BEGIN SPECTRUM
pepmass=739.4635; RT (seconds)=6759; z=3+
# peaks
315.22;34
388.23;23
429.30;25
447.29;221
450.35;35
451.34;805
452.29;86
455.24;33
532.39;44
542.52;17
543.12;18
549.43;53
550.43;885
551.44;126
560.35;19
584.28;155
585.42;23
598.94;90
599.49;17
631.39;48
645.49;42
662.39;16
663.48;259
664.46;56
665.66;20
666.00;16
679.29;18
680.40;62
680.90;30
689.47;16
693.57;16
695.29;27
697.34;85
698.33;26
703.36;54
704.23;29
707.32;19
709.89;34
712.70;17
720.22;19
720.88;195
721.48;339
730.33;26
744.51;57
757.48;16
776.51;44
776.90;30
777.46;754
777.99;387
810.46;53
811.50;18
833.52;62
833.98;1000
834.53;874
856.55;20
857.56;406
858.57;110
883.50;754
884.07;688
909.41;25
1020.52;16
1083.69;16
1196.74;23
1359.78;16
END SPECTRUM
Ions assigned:
| m/z | ion |
|---|---|
| 451.34 | y1 |
| 452.29 | y1+i |
| 550.43 | y2 |
| 551.44 | y2+i |
| 560.35 | b3 |
| 598.94 | b9^2 |
| 631.39 | b4 |
| 645.49 | y3-18 |
| 663.48 | y3 |
| 664.46 | y3+i |
| 680.40 | y9^2 |
| 720.88 | b11^2 |
| 744.51 | b5 |
| 776.51 | y4 |
| 777.46 | b12^2 |
| 833.98 | b13^2 |
| 857.56 | b6 |
| 858.57 | b6+i |
| 883.50 | b14^2 |
| 1083.69 | b8 |
| 1196.74 | b9 |
| 1359.78 | y9 |
What it could be:
  (tmtpro)-LAAALLPEIDELIVK(tmtpro), 99%
Chemical formula: C91[13C]14H180N18[15N]4O28
Monoisotopic mass: 2215.3689 Da
Precursor mass error: -0.1 ppm
Backbone bonds with an ion: 10 of 14
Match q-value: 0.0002
Protein: Dihydrofolate reductase (KY5_1569, A0A291Q527)
Order not fixed by the main ion series: L1-A3, P7-E8, D10-E11

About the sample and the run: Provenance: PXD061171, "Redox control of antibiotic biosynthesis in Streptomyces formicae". organism=Streptomyces formicae. Sample conditions: material: whole-cell biomass; medium: SFM agar; time: 5 days growth. The protease here was trypsin. Instrument: Orbitrap Eclipse; fragmentation: CID. MS2 resolution: low (0.5 m/z tolerance).